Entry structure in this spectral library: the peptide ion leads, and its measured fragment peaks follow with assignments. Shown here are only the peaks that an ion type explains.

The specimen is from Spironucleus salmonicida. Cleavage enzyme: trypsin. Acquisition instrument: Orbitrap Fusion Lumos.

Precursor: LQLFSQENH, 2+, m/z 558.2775
- 120.080,0.046 immonium F
- 156.076,0.046 y1
- 225.122,0.146 b2-NH3
- 242.149,0.548 b2
- 270.119,0.131 y2
- 355.232,0.150 b3
- 381.150,0.068 y3-H2O
- 399.160,0.062 y3
- 492.208,0.034 int(FSQE)
- 492.729,0.098 y8-H2O^2
- 510.191,0.051 y4-NH3
- 596.238,0.051 y5-H2O
- 597.226,0.051 y5-NH3
- 614.250,0.424 y5
- 744.295,0.119 y6-NH3
- 761.317,0.489 y6
- 857.378,0.259 y7-NH3
- 874.402,1.000 y7
- 985.431,0.199 y8-NH3
How sure: 0.99

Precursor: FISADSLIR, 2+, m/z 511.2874
- 120.081,0.248 immonium F
- 173.128,0.025 int(IS-CO)
- 175.118,0.053 y1
- 201.123,0.018 int(IS)
- 233.164,0.417 a2
- 261.159,0.072 b2
- 271.175,0.023 y2-NH3
- 488.318,0.174 y4
- 603.344,0.068 y5
- 674.381,0.096 y6
- 743.402,0.017 y7-H2O
- 744.390,0.023 y7-NH3
- 761.412,1.000 y7
- 874.496,0.046 y8
How sure: 0.99